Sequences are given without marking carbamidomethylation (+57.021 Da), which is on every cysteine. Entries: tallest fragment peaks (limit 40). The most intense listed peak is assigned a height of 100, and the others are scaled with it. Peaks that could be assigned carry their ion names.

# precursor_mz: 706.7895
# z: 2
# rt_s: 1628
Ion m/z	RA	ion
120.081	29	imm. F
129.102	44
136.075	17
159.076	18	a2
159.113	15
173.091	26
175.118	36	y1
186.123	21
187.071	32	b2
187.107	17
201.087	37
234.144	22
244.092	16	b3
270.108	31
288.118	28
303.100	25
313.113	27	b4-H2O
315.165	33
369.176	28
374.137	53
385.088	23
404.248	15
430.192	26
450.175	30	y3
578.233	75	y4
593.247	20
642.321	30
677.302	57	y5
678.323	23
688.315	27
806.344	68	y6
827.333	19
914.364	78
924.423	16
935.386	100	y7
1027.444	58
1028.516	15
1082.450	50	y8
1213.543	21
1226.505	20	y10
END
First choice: ADGSFEEVQCDR 0.99
Elemental formula: C56H85N17O24S | Precursor error: -2.1 ppm | Explained intensity: 42% | Bond coverage: 9 of 11 | Precursor neutral mass: 1411.564 Da
Looks chimeric with: AESVLSNENCYK, charge 2, m/z 707.32; its peaks: b2 201.09, b3 288.12, y6 827.33, y7 914.36, y8 1027.44, y10 1213.54

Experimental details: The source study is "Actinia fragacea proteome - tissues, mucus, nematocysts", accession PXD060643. The sample is from Actinia fragacea. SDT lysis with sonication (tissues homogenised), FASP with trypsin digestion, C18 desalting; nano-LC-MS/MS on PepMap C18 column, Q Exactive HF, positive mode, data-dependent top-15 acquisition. Conditions of this sample: material: nematocysts; extract: SDT buffer protein extract, trypsin digest. Proteolytic enzyme: trypsin. The instrument was Q Exactive HF.